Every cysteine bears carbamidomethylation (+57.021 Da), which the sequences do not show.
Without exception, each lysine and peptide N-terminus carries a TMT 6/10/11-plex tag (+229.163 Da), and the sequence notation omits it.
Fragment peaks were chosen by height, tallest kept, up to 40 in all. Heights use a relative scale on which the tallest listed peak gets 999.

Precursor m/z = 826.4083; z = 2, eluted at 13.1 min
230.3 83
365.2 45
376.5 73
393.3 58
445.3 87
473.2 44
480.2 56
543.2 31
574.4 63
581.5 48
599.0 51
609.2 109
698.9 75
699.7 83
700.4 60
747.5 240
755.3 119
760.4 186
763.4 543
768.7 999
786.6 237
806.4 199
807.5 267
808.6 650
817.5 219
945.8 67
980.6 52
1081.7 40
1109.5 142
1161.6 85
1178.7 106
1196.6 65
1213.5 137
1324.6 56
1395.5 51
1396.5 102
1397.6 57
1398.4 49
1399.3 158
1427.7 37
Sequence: YSEQSRES(ph)K
Probability: 99%
Also possible: none close
PTMs: phosphorylation on S8; Calculated monoisotopic mass: 1650.8020 Da; Error: +0.0 ppm; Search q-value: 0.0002; Source protein: Pre-mRNA-splicing factor CWC22 homolog (CWC22, Q9HCG8); Residues: 885-893; Observed mass: 1650.802 Da
Interpreted peaks:
230.3 83 none
365.2 45 a1
376.5 73 y1
393.3 58 b1
445.3 87 y2-H3PO4
473.2 44 y6-H3PO4++
480.2 56 b2
543.2 31 y2
574.4 63 y3-H3PO4
581.5 48 none
599.0 51 none
609.2 109 b3
698.9 75 none
699.7 83 none
700.4 60 none
747.5 240 none
755.3 119 none
760.4 186 none
763.4 543 none
768.7 999 none
786.6 237 none
806.4 199 b5-H2O
807.5 267 b5-NH3
808.6 650 none
817.5 219 none
945.8 67 none
980.6 52 b6
1081.7 40 none
1109.5 142 b7
1161.6 85 y8-H3PO4
1178.7 106 b8-H3PO4
1196.6 65 none
1213.5 137 none
1324.6 56 none
1395.5 51 none
1396.5 102 none
1397.6 57 none
1398.4 49 none
1399.3 158 none
1427.7 37 none

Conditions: The sample was obtained from Homo sapiens. Sample details: strain: ALL-5 primary acute lymphoblastic leukemia cells; material: cells (G1 phase, elutriated); health: acute lymphoblastic leukemia; medium: Iscove's Modified Dulbecco's Medium with supplements; extract: phosphopeptide enriched (TiO2 and Fe-NTA). Digest: trypsin. Instrument of acquisition: Orbitrap Fusion Lumos. Fragment m/z values are accurate only to about 0.5.